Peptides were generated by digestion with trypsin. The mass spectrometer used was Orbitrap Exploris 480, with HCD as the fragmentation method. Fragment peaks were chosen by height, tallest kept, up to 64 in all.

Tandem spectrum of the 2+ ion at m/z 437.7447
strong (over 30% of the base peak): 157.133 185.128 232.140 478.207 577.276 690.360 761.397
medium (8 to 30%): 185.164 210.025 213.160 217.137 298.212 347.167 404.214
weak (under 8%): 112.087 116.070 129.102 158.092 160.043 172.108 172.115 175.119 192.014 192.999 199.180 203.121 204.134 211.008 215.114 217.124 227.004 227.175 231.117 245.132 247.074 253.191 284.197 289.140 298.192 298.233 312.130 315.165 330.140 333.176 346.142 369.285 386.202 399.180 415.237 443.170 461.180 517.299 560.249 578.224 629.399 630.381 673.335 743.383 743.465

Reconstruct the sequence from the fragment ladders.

The precursor sits at m/z 437.7447 with charge 2+, so the neutral mass is 873.475 Da.

y-ion series, C-terminus onward, starting at 19.018 (water plus a proton):
y1 175.119: +156.101 = R
y2 232.140: +57.021 = G
y3 347.167: +115.027 = D
y4 478.207: +131.040 = M
y5 577.276: +99.069 = V
y6 690.360: +113.084 = L/I
y7 761.397: +71.037 = A
How far from the last y ion to MH+? 113.09 = L/I

Series: b; read from: N-terminus; start: a proton (1.007):
b2 185.128: +184.121 = possibly A + L/I (order not shown)
b3 298.212: +113.084 = L/I

The sequence assigned to this spectrum is IALVMDGR, and its computed mass is 873.474 Da. The ladders do not distinguish L from I.

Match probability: 99%
Fragment ions: {"Imm-R-NH3": 112.087, "a2": 157.133, "y1-NH3": 158.092, "y1": 175.119, "b2": 185.128, "internal-LV-CO": 185.164, "internal-VM-CO": 203.121, "internal-LV": 213.160, "y2-NH3": 215.114, "internal-VM": 231.117, "y2": 232.140, "internal-MD": 247.074, "internal-ALV": 284.197, "y5++": 289.140, "b3": 298.212, "y3-NH3": 330.140, "internal-VMD": 346.142, "y3": 347.167, "internal-ALVM": 415.237, "y4-NH3": 461.180, "y4": 478.207, "y5-NH3": 560.249, "y5": 577.276, "y6-NH3": 673.335, "y6": 690.360, "y7-H2O": 743.383, "y7": 761.397}